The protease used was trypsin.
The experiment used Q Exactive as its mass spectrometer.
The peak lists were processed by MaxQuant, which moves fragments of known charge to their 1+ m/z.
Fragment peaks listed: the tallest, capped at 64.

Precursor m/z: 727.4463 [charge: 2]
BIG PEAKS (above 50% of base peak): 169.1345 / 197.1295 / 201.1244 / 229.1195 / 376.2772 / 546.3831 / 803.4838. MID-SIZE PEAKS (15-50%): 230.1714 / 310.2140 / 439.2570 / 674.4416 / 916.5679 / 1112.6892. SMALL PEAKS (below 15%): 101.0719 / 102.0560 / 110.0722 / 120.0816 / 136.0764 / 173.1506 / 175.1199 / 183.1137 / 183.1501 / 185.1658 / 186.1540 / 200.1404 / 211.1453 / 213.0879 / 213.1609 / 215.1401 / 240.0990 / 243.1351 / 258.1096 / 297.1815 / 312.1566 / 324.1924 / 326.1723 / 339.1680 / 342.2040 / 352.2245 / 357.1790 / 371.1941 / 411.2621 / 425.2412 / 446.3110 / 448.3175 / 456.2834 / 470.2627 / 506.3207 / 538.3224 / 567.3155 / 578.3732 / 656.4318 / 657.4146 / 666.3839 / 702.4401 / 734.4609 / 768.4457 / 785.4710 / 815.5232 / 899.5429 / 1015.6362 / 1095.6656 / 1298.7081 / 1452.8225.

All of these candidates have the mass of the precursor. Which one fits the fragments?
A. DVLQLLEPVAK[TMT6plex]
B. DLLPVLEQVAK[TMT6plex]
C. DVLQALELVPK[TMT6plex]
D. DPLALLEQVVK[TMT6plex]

B, i.e. DLLPVLEQVAK[TMT6plex]. Number of matched b and y ions: 2 for A, 11 for B, 1 for C and 3 for D.

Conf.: 99%
Ions assigned:
101.0719	imm Q
102.0560	imm E
169.1345	internal PV-CO
183.1501	internal LP-CO
185.1658	internal VL-CO
197.1295	internal PV
201.1244	a2
211.1453	internal LP
213.1609	internal VL
215.1401	internal LE-CO
229.1195	b2
230.1714	tag ion
240.0990	internal EQ-H2O
243.1351	internal LE
258.1096	internal EQ
310.2140	internal LPV
324.1924	b3-H2O
339.1680	internal EQV-H2O
342.2040	b3
357.1790	internal EQV
371.1941	internal LEQ
376.2772	y1
411.2621	a4
439.2570	b4
470.2627	internal VLEQ
538.3224	b5
546.3831	y3
567.3155	internal PVLEQ
656.4318	y4-H2O
657.4146	y4-NH3
666.3839	internal PVLEQV
674.4416	y4
785.4710	y5-H2O
803.4838	y5
899.5429	y6-NH3
916.5679	y6
1015.6362	y7
1095.6656	y8-NH3
1112.6892	y8